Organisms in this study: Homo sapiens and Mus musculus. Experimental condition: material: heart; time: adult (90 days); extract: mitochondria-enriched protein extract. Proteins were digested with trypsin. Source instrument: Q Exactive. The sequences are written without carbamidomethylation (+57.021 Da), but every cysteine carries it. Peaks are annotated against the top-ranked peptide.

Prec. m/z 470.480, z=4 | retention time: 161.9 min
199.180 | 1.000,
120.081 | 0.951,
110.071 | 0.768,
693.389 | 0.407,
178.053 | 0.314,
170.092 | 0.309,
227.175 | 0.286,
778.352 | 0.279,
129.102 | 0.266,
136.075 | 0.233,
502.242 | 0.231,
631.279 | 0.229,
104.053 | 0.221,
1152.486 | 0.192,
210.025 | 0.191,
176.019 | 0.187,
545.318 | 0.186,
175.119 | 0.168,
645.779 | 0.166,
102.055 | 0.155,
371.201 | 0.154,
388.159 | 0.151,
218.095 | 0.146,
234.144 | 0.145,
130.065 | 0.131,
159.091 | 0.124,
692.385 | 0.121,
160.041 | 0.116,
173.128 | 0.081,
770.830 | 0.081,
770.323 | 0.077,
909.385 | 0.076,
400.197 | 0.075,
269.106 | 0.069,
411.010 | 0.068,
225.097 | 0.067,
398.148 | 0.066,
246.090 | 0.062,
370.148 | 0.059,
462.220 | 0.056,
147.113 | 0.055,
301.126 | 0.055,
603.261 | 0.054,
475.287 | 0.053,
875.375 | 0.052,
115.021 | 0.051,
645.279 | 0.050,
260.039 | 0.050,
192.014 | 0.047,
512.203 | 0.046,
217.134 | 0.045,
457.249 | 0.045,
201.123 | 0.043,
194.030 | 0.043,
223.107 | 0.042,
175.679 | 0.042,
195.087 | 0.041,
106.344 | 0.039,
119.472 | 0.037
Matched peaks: 102.055 is immonium E; 104.053 is immonium M; 110.071 is immonium H; 120.081 is immonium F; 129.102 is y1-H2O; 136.075 is immonium Y; 147.113 is y1; 159.091 is immonium W; 173.128 is int(LS-CO); 195.087 is int(HG); 199.180 is a2; 201.123 is int(LS); 225.097 is int(HS); 227.175 is b2; 234.144 is y2; 269.106 is int(MH); 301.126 is int(YH); 370.148 is int(SYH-H2O); 371.201 is y3; 388.159 is int(SYH); 398.148 is int(EMH); 502.242 is y4; 512.203 is int(HGWM); 631.279 is y5; 645.279 is y10++; 770.323 is y12++; 770.830 is y12++ isotope; 778.352 is y6; 909.385 is y7; 1152.486 is y9
Leading candidate: LLLSYHGWMFEMHSK
Assignment confidence: 0.99
Modified residues: none | Chemical formula: C88H127N21O21S2 | Calculated monoisotopic mass: 1877.8957 Da | Protein match: Carnitine O-palmitoyltransferase 1, muscle isoform (Cpt1b, Q924X2) | Protein positions: 130-144 | Residues the ladder does not order: S4-Y5, G7-W8